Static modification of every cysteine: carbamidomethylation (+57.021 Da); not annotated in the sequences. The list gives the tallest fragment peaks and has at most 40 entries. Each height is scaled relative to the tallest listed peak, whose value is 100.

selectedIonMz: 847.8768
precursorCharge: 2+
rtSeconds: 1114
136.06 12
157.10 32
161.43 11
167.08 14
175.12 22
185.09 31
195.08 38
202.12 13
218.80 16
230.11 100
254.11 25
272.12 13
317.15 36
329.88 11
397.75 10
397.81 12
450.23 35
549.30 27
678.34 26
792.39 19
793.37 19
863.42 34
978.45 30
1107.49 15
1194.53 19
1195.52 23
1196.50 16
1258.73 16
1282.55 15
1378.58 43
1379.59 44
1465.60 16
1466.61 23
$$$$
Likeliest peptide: TQSPSSEDANEVSSTR
ID confidence: near certain
Theoretical neutral mass: 1693.7391 Da; Backbone bonds with an ion: 11 of 15; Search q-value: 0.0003; Neutral mass: 1693.739 Da; Residues the ladder does not order: T1-Q2, P4-S5, S13-T15
Peaks accounted for: 175.12 = y1; 450.23 = y4; 549.30 = y5; 678.34 = y6; 792.39 = y7; 863.42 = y8; 978.45 = y9; 1107.49 = y10; 1194.53 = y11; 230.11 = b2; 317.15 = b3; 202.12 = a2; 157.10 = internal-SP-CO; 167.08 = internal-SP-H2O; 185.09 = internal-SP; 254.11 = internal-SPS-H2O; 272.12 = internal-SPS

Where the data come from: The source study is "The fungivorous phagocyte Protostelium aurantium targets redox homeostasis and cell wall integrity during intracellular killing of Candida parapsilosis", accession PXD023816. The study covers Lodderomyces parapsilosis and Planoprotostelium fungivorum. The study examines how the fungivorous amoeba Protostelium aurantium kills the pathogenic yeast Candida parapsilosis. Intracellular vesicles (cytoplasmic granules) of amoebae fed on C. parapsilosis were isolated, acid-extracted and analysed by proteomics to identify fungolytic vesicular proteins. Conditions of this sample: material: amoeba trophozoite cytoplasmic granules; medium: 2 mM phosphate buffer with Candida parapsilosis as food; extract: 2% acetic acid extract of membrane pellet, 10 kDa concentrated. The peptides come from proteins digested with trypsin. Acquisition instrument: Q Exactive HF.